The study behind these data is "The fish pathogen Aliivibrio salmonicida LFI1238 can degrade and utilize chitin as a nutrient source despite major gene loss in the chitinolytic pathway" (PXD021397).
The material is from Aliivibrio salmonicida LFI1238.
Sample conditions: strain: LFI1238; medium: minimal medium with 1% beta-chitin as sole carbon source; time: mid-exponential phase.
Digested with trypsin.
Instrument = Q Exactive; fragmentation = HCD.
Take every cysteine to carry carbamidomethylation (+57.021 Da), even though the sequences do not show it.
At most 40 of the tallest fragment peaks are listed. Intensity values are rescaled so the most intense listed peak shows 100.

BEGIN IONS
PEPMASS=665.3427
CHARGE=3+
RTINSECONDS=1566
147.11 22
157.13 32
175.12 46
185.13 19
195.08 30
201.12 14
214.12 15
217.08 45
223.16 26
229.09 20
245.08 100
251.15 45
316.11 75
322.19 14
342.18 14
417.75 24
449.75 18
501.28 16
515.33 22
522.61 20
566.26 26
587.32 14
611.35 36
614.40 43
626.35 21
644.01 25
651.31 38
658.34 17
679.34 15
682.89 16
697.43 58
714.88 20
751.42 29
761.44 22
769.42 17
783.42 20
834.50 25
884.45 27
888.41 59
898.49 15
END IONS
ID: DEALHLTSTQHM(ox)VNLLR
Confidence: 0.99
Modified residues: oxidation on M12
Formula: C84H140N26O28S
Error: +0.6 ppm
Neutral mass: 1993.006 Da
Peak labels: 175.12 = y1; 515.33 = y4; 614.40 = y5; 761.44 = y6; 898.49 = y7; 449.75 = y7(2+); 658.34 = y11(2+); 714.88 = y12(2+); 783.42 = y13(2+); 245.08 = b2; 316.11 = b3; 566.26 = b5; 679.34 = b6; 697.43 = y6-CH4SO; 834.50 = y7-CH4SO; 417.75 = y7-CH4SO(2+); 626.35 = y11-CH4SO(2+); 682.89 = y12-CH4SO(2+); 751.42 = y13-CH4SO(2+); 217.08 = a2; 644.01 = precursor-CH4SO(3+); 157.13 = internal-AL-CO; 185.13 = internal-AL; 214.12 = internal-VN; 223.16 = internal-LH-CO; 251.15 = internal-LH; 322.19 = internal-ALH